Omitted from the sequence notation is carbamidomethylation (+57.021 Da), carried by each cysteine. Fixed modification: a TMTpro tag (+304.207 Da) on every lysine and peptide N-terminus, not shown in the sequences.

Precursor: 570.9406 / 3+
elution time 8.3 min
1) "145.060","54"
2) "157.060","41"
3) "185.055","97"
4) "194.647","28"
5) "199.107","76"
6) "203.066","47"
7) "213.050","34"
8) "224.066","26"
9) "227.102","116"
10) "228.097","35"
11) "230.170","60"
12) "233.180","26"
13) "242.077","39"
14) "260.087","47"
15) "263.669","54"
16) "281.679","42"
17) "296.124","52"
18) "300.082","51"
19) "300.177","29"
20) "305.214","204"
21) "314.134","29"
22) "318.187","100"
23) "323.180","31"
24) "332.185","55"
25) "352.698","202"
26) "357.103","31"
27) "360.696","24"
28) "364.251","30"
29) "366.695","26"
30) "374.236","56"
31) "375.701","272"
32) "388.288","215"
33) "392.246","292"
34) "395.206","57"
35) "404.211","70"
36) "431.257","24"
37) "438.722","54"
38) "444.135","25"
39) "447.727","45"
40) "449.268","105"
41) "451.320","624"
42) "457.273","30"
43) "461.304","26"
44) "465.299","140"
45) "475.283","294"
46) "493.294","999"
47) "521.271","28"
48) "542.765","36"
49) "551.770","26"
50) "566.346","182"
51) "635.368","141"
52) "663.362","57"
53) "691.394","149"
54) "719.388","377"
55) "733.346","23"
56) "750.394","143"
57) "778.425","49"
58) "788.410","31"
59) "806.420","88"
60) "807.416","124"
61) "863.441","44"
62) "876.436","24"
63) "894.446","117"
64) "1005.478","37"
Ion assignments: 451.320 (y1), 566.346 (y2), 733.346 (y3), 392.246 (b1), 493.294 (b2), 719.388 (b4), 806.420 (b5), 863.441 (b6), 635.368 (y3-H3PO4), 318.187 (y3-H3PO4²⁺), 750.394 (y4-H3PO4), 375.701 (y4-H3PO4²⁺), 807.416 (y5-H3PO4), 404.211 (y5-H3PO4²⁺), 894.446 (y6-H3PO4), 447.727 (y6-H3PO4²⁺), 475.283 (b2-H2O), 788.410 (b5-H2O), 364.251 (a1), 465.299 (a2), 691.394 (a4), 778.425 (a5), 145.060 (internal SG), 199.107 (internal TP), 227.102 (internal PE), 242.077 (internal SGD-H2O), 260.087 (internal SGD), 296.124 (internal PES-H2O), 314.134 (internal PES), 305.214 (cleaved tag)
Top candidate: STPESGDS[Phospho]DK
Confidence: very high
Competing matches: none
PTMs: phosphorylation on S8
Calculated monoisotopic mass: 1709.8006 Da
Error: -0.4 ppm
Backbone bonds with an ion: 8 of 9
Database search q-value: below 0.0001
Source protein: OTU domain-containing protein 7B (OTUD7B, Q6GQQ9)
Species: Homo sapiens
Neutral mass: 1709.800 Da
Residues the ladder does not order: P3-E4

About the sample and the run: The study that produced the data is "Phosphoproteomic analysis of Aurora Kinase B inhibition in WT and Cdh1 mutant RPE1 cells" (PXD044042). The sample under study is from Homo sapiens. Proteins were proteolysed with trypsin. The measurements used Orbitrap Eclipse as the mass spectrometer and HCD for fragmentation.